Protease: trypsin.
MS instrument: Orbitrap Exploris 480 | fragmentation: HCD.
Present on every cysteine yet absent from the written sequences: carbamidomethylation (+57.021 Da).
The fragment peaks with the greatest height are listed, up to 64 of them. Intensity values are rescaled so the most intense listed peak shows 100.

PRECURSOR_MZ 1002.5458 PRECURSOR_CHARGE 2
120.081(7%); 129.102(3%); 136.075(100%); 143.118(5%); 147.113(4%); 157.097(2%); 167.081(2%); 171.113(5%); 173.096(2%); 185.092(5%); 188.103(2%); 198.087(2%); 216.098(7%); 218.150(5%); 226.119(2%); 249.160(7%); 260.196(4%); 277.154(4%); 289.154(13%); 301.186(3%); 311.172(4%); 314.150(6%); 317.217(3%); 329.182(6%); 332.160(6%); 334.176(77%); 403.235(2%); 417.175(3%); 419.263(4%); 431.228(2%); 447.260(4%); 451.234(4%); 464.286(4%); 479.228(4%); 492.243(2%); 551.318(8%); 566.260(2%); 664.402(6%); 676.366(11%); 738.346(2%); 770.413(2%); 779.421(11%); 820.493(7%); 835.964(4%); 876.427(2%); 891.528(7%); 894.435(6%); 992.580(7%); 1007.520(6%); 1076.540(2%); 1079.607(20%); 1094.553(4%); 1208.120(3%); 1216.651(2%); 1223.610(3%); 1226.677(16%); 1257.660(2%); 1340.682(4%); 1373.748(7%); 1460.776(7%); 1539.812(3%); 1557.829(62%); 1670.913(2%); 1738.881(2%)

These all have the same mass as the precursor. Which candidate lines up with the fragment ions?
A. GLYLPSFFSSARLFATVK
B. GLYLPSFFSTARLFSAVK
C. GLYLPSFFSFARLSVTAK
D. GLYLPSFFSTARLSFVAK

GLYLPSFFSTARLSFVAK, option D. Ion types: b and y; matched: 13 for A, 19 for B, 14 for C and 21 for D.

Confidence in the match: high
Marked peaks:
ion	m/z
imm Y	136.075
b(3)	334.176
y(14)	1557.829
y(10)	1079.607
y(11)	1226.677
y(14)^2+	779.421
y(5)	551.318
y(7)	820.493
y(13)	1460.776
y(9)	992.580
imm F	120.081
int LY-CO	249.160
y(12)	1373.748
y(8)	891.528
int PSF-H2O	314.150
y(6)	664.402
int PSF	332.160
int PS	185.092
b(2)	171.113
y(2)	218.150
a(2)	143.118
y(1)	147.113
a(4)	419.263
b(12)	1340.682
int LY	277.154
y(15)^2+	835.964
int PSFF	479.228
y(4)	464.286
b(4)	447.260
y(1)-H2O	129.102
y(14)-H2O	1539.812
y(3)	317.217
int PS-H2O	167.081
y(15)	1670.913
int PSFFS	566.260
y(14)-H2O^2+	770.413
int PS-CO	157.097